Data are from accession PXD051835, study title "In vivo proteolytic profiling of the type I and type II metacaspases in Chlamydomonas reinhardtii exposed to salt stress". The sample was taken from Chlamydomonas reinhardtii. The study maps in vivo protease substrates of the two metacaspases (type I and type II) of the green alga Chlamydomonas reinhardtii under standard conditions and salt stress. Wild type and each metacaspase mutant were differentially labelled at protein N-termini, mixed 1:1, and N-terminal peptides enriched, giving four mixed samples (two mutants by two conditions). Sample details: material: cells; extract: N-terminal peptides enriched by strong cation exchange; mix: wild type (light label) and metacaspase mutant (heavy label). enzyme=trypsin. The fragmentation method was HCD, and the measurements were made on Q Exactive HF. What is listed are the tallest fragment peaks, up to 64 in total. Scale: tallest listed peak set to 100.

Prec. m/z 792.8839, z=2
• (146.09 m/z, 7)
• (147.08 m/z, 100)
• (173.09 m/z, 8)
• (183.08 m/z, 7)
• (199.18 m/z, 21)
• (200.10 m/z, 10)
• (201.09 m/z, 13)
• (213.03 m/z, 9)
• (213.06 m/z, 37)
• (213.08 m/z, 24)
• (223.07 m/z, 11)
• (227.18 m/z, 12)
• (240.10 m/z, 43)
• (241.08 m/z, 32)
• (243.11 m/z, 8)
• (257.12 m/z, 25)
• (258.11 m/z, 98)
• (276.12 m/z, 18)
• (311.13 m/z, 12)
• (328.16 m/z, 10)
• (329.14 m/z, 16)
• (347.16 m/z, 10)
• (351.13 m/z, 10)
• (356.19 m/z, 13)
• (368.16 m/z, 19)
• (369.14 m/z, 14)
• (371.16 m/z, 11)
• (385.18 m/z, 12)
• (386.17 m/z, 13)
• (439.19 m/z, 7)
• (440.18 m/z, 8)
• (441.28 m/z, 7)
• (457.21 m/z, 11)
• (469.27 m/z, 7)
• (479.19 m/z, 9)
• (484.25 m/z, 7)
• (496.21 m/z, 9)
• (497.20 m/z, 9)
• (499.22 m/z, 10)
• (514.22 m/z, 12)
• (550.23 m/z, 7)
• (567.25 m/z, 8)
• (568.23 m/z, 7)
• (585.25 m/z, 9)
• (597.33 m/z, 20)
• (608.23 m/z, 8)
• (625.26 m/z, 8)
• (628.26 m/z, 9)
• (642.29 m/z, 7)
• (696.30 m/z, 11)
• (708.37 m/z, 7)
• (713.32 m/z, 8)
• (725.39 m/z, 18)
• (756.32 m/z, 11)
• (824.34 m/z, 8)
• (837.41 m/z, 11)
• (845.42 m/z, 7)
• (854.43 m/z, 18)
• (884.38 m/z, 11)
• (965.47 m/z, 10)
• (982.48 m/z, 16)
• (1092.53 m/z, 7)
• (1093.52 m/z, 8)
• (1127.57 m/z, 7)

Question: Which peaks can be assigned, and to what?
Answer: {"y1 +Q": 147.08, "y2 +E": 276.12, "y3 +A": 347.16, "b2 +LL": 227.18, "b6": 469.27, "b7 +Q": 597.33, "b8 +Q": 725.39, "b9 +E": 854.43, "b10 +Q": 982.48, "y2-H2O": 258.11, "y3-H2O": 329.14, "y4-H2O": 457.21, "y5-H2O": 585.25, "y6-H2O": 713.32, "b8-NH3": 708.37, "b9-NH3": 837.41, "b10-NH3": 965.47, "b11-H2O": 1092.53, "b11-NH3": 1093.52, "a2": 199.18, "a6": 441.28, "AE-CO internal": 173.09, "AE-H2O internal": 183.08, "AQ internal": 200.10, "AE internal": 201.09, "GGGA internal": 243.11, "QQ internal": 257.12, "AQQ internal": 328.16, "QQE-H2O internal": 368.16, "QQQ internal": 385.18, "QQE internal": 386.17, "QQEQ internal": 514.22}

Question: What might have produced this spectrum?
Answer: LLGGGAQQEQQQAEQ
Reliability: firm, 99%

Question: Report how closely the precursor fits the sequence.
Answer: Theory gives m/z 792.8843; the error is then -0.5 ppm.

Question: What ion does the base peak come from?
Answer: The peak at m/z 147.08 is assigned to y1, which represents the last residue (Q), charge 1+.